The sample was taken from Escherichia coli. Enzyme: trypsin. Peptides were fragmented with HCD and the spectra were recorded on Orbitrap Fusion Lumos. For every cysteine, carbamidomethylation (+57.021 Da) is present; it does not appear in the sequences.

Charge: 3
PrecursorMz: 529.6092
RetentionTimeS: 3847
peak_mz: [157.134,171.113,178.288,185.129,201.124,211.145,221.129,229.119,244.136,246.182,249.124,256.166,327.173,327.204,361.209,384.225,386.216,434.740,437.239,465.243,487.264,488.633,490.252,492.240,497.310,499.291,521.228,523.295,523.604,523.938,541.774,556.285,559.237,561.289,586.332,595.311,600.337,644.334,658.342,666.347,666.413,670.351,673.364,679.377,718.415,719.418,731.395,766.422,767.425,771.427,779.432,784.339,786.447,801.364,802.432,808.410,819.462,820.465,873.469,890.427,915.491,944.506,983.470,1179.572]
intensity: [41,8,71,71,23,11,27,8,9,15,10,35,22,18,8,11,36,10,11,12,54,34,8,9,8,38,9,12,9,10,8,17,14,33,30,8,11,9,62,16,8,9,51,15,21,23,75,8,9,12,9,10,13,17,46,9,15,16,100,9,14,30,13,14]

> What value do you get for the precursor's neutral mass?
(m/z − 1.00728) × 3 = 1585.806 Da.

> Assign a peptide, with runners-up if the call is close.
LDDNTIEISVTPNR
Probability: 0.99

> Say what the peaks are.
y4 487.26, y6 673.36, y3 386.22, y5 586.33, a2 201.12, b7 801.36, b5 559.24, y8 915.49, y7 786.45, b9-H2O 983.47, b7-NH3 784.34, prec-H2O+++ isotope 523.94, y4++ 244.14, prec-H2O+++ 523.60, b2 229.12